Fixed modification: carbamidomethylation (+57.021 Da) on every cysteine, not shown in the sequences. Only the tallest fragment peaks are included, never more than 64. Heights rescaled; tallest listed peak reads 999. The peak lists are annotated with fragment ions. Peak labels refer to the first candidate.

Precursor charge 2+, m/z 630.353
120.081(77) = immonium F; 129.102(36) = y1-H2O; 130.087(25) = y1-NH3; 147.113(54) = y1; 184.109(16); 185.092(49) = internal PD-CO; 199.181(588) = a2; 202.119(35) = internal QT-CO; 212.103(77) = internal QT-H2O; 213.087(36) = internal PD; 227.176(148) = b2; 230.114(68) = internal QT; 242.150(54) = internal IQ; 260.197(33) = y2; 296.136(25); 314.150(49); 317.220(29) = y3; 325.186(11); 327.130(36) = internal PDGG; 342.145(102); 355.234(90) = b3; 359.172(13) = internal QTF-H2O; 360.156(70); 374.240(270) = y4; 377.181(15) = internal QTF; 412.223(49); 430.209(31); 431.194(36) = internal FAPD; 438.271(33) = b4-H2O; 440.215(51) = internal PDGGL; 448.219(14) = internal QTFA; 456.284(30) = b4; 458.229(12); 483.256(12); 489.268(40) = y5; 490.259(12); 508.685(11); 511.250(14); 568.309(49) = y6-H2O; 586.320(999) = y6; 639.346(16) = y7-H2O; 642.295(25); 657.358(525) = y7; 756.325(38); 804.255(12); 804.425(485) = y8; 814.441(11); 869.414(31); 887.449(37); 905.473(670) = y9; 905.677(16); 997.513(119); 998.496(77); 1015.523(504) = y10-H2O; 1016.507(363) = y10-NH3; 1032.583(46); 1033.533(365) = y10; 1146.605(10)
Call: LIQTFAPDGGLK
How sure: 99%
Alternative assignments: n/a
Modified residues: none; Formula: C58H94N14O17; Monoisotopic mass: 1258.6921 Da; Matched intensity: 88%; Protein: peptidylamidoglycolate lyase (LOC113501766, A0A7E5WED5); Location: 326-337; Protein's organism: Trichoplusia ni; Observed mass: 1258.691 Da

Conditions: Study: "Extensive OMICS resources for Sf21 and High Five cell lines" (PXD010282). Organisms in this study: Spodoptera frugiperda and Trichoplusia ni. Recorded for this sample: strain: High Five; material: cells; extract: tryptic peptides, high pH reversed-phase prefractionated; method: MaxQuant Andromeda peak list, HCD FTMS. The sample was digested using trypsin. These are deconvoluted peaks, so an ion of higher charge, the precursor included, can appear at its 1+ m/z.